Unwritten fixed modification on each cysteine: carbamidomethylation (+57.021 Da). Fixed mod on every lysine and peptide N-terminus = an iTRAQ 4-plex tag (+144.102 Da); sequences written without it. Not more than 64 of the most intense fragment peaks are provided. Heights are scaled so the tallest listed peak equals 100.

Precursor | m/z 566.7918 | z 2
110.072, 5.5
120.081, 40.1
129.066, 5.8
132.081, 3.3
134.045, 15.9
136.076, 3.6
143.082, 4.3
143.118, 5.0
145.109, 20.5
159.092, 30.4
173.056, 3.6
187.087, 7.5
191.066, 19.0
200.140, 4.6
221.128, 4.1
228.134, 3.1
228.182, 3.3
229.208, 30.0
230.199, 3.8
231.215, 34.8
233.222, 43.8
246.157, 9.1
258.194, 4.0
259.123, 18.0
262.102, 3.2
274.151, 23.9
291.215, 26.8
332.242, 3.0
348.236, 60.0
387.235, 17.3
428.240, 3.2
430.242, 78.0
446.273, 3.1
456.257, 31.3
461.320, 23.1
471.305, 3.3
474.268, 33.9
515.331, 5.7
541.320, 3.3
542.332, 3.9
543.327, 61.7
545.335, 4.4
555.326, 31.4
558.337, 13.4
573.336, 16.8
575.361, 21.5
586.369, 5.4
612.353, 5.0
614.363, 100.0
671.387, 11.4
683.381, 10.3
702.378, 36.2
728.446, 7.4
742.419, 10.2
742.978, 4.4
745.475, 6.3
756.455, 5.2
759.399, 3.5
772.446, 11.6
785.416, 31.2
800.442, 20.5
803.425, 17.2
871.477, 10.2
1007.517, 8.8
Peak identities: {"y1 +D": 134.05, "y2 +G": 191.07, "y3 +A": 262.10, "b1 +I": 258.19, "b3 +GD": 430.24, "b4 +L": 543.33, "b5 +A": 614.36, "b6 +W": 800.44, "b7 +A": 871.48, "y2-H2O": 173.06, "a1": 230.20, "a4": 515.33, "a5": 586.37, "a6": 772.45, "imm W": 159.09, "cleaved tag": 145.11}
Top hit: IGDLAWAAGD (confidence 99%)
Chemical formula: C48[13C]3H77N12[15N]O16
Theoretical neutral mass: 1131.5682 Da
Precursor error: +0.7 ppm
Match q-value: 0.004
Cleavage: one end was not made by the enzyme
Stretches of unproven order: G2-D3

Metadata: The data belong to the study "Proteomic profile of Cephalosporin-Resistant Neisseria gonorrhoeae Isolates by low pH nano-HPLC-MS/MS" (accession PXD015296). Sample: Neisseria gonorrhoeae. Experimental condition: material: cells; medium: GC agar; time: 20 h growth; extract: whole-cell lysate, tryptic peptides; itraq channels: reference strain ATCC 49226 (114) and three cephalosporin-resistant clinical isolates (115, 116, 117). The peptides come from proteins digested with trypsin. The data come from Q Exactive.